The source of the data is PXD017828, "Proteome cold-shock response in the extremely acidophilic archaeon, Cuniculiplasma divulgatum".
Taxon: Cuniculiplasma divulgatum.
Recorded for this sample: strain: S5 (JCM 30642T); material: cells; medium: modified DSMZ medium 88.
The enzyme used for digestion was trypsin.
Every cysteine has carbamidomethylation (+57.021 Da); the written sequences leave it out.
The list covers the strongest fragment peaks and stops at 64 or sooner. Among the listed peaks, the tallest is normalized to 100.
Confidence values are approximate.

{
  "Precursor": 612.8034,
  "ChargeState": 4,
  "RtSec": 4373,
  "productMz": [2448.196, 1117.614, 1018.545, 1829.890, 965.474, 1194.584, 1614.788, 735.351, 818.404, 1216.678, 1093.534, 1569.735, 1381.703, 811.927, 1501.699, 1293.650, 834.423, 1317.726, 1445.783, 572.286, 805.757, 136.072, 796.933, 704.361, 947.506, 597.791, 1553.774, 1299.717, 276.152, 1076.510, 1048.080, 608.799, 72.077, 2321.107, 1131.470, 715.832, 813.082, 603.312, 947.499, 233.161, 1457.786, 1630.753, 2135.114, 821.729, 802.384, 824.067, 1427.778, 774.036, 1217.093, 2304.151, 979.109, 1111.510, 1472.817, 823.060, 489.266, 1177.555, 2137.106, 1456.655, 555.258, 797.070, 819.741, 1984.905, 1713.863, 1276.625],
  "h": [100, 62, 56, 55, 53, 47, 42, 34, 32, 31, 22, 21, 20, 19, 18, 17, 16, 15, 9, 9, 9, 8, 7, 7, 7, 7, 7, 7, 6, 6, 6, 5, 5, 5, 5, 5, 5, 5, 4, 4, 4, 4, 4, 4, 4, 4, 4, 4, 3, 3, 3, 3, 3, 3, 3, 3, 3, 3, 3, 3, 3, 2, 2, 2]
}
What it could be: no reliable match
Observed mass: 2447.184 Da